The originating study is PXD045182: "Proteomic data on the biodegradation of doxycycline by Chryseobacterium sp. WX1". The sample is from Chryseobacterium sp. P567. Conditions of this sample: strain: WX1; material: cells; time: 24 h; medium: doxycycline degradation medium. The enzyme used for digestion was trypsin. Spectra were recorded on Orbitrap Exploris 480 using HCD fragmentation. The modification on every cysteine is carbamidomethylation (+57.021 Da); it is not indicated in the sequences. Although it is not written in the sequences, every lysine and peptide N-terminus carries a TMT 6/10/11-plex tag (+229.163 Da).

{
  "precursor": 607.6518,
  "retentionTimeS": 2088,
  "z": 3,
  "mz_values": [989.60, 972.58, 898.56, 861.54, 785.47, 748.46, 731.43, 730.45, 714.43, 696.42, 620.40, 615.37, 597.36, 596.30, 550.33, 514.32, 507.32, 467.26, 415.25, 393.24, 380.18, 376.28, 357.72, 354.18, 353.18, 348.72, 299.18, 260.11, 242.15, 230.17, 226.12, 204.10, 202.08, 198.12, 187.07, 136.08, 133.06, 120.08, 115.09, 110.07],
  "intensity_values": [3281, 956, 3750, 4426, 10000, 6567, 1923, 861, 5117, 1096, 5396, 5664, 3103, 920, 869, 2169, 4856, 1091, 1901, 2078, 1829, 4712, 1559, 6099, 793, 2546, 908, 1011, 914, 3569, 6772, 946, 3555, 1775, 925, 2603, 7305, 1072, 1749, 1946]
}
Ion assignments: {"133.06": "y1", "187.07": "y2-NH3", "204.10": "y2", "230.17": "intact tag", "415.25": "b2", "514.32": "b3", "597.36": "b4-H2O", "615.37": "b4", "696.42": "b5-H2O", "714.43": "b5", "785.47": "b6", "898.56": "b7"}
ID: NAVTVAIMQTTGSNAN, probability 0.99
Molecular formula: C72[13C]4H130N21[15N]O27S
Mass error: +1.9 ppm
Neutral mass: 1819.934 Da
Specificity: one end was not made by the enzyme
Stretches of unproven order: N1-A2, M8-N14